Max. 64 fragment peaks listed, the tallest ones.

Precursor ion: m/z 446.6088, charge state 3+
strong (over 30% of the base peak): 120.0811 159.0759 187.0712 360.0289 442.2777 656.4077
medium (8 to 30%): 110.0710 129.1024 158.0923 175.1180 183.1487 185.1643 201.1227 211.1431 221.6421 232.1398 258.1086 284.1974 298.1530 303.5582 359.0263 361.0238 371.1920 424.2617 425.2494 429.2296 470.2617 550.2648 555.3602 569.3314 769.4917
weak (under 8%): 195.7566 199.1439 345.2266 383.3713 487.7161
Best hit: DAALVVITLPIGR, probability 99%
Modifications: none
Chemical formula: C61H108N16O17
Error: -2.4 ppm
Bonds covered: 11 of 12
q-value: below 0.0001
Neutral mass: 1336.805 Da
Peak annotations: y1-NH3 at 158.0923 | a2 at 159.0759 | y1 at 175.1180 | int. LP-CO at 183.1487 | b2 at 187.0712 | int. VV at 199.1439 | int. LP at 211.1431 | y4(2+) at 221.6421 | y2 at 232.1398 | b3 at 258.1086 | int. ALV at 284.1974 | y3 at 345.2266 | b4 at 371.1920 | y4-NH3 at 425.2494 | y4 at 442.2777 | b5 at 470.2617 | y5 at 555.3602 | b6 at 569.3314 | y6 at 656.4077 | y7 at 769.4917

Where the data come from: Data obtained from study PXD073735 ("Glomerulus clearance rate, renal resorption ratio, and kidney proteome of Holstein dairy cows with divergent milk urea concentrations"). The sample analysed here came from Bos taurus. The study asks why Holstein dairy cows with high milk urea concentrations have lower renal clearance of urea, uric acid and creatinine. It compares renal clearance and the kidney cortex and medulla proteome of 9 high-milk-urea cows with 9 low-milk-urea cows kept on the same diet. The sample: strain: German Holstein; material: kidney cortex and medulla; medium: total mixed ration, 15% crude protein. Cleaved with trypsin. Instrument: Q Exactive HF.